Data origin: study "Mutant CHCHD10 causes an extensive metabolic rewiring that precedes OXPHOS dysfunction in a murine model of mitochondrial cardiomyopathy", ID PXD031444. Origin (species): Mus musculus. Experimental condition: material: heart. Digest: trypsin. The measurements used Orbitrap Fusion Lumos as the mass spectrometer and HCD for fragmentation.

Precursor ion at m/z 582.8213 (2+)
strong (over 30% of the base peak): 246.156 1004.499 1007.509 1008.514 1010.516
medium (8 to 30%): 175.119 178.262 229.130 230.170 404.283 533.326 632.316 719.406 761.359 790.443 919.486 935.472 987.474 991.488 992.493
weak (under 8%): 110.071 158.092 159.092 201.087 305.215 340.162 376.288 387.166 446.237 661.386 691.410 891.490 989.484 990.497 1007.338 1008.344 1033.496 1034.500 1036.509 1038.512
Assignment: [+304.2071]-VEWAEAR (high)
Calculated monoisotopic mass: 1163.6260 Da
Intensity explained: 44%
Bond coverage: 6 of 6
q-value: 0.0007
Taxon: Mus musculus
Order taken from the database: none
Assigned peaks:
ion	m/z
y2	246.156
y1	175.119
b5	919.486
y5	632.316
b2	533.326
b4	790.443
b3	719.406
b1	404.283
y6	761.359
y2-17	229.130
y1-17	158.092
a1	376.288
cleaved tag	305.215
internal EWA	387.166
a3	691.410
imm W	159.092
internal AE	201.087
y4	446.237
a5	891.490